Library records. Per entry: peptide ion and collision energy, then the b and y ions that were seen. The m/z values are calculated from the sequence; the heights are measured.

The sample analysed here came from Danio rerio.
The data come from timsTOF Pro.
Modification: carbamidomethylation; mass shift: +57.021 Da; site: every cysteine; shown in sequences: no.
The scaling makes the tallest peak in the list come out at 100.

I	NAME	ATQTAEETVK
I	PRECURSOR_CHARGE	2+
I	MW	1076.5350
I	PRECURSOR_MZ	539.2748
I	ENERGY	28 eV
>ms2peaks
676.351 <100.0> [y6]
605.314 <38.8> [y5]
777.399 <33.9> [y7]
246.181 <22.4> [y2]
301.151 <21.0> [b3]
731.321 <17.5> [b7]
402.198 <16.4> [b4]
476.271 <14.7> [y4]
1006.505 <7.7> [y9]
473.235 <7.0> [b5]
347.229 <4.2> [y3]
602.278 <3.5> [b6]
905.457 <3.1> [y8]
931.437 <3.1> [b9]

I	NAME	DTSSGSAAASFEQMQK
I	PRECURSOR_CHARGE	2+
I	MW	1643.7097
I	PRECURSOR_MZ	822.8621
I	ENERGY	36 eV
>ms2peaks
535.199 <100.0> [b6]
406.212 <75.8> [y3]
663.313 <66.1> [y5]
897.413 <62.1> [y7]
748.311 <53.2> [b9]
448.167 <50.0> [b5]
534.270 <39.5> [y4]
1498.611 <33.1> [b15]
1110.525 <32.3> [y10]
275.171 <31.4> [y2]
968.451 <29.0> [y8]
677.274 <27.4> [b8]
1039.488 <21.0> [y9]
835.343 <20.2> [b10]
606.237 <17.7> [b7]
391.146 <16.9> [b4]
1254.578 <10.5> [y12]
810.381 <9.7> [y6]

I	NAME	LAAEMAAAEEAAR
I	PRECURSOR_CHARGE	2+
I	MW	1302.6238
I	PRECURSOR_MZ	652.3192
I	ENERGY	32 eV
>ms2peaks
788.390 <100.0> [y8]
446.236 <54.2> [y4]
317.193 <49.6> [y3]
717.353 <47.4> [y7]
587.286 <38.4> [b6]
1048.473 <34.6> [y10]
919.430 <30.8> [y9]
385.208 <30.1> [b4]
575.278 <30.1> [y5]
858.403 <30.1> [b9]
516.249 <27.8> [b5]
646.315 <23.3> [y6]
256.166 <21.8> [b3]
658.323 <16.5> [b7]
1119.510 <6.8> [y11]

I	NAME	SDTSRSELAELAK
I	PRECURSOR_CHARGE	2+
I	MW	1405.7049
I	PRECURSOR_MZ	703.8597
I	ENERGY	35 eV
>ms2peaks
1076.485 <100.0> [b10]
331.234 <82.7> [y3]
876.406 <80.8> [b8]
1189.570 <78.9> [b11]
531.314 <73.1> [y5]
947.443 <69.2> [b9]
460.277 <67.3> [y4]
634.279 <67.3> [b6]
218.150 <51.9> [y2]
860.472 <51.9> [y8]
1260.607 <46.1> [b12]
391.146 <40.4> [b4]
644.398 <19.2> [y6]
763.322 <19.2> [b7]

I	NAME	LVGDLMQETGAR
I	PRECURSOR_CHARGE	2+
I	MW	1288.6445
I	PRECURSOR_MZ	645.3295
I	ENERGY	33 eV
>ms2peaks
385.208 <100.0> [b4]
404.225 <86.9> [y4]
905.451 <61.7> [y8]
661.326 <60.7> [y6]
1077.499 <55.1> [y10]
303.178 <44.8> [y3]
987.482 <44.8> [b9]
1020.478 <42.1> [y9]
270.181 <40.2> [b3]
213.160 <31.8> [b2]
792.367 <29.0> [y7]
498.292 <21.5> [b5]
1176.568 <19.6> [y11]
757.391 <16.8> [b7]
886.434 <16.8> [b8]
629.333 <14.0> [b6]
533.268 <9.3> [y5]

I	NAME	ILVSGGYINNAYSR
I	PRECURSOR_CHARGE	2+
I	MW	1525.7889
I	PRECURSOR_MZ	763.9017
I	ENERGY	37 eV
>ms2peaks
724.337 <100.0> [y6]
227.175 <52.1> [b2]
837.421 <48.5> [y7]
527.319 <42.5> [b6]
1201.560 <41.3> [y11]
610.294 <37.7> [y5]
425.214 <33.5> [y3]
690.382 <32.9> [b7]
262.151 <28.7> [y2]
326.244 <25.8> [b3]
496.251 <25.8> [y4]
413.276 <25.1> [b4]
1114.528 <24.0> [y10]
1300.628 <22.2> [y12]
470.297 <18.6> [b5]
803.466 <18.6> [b8]
1000.485 <16.8> [y8]
1057.506 <13.8> [y9]

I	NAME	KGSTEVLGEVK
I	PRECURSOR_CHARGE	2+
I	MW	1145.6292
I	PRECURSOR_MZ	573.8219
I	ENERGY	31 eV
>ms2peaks
545.329 <100.0> [y5]
374.203 <78.7> [b4]
901.463 <77.8> [b9]
715.398 <70.4> [b7]
246.181 <63.9> [y2]
432.245 <56.5> [y4]
602.314 <54.6> [b6]
375.224 <48.1> [y3]
503.246 <40.7> [b5]
772.420 <40.7> [b8]
1018.542 <29.6> [y10]
644.398 <24.1> [y6]
1000.531 <24.1> [b10]
273.156 <19.4> [b3]
961.520 <18.5> [y9]
874.488 <17.6> [y8]
773.440 <8.3> [y7]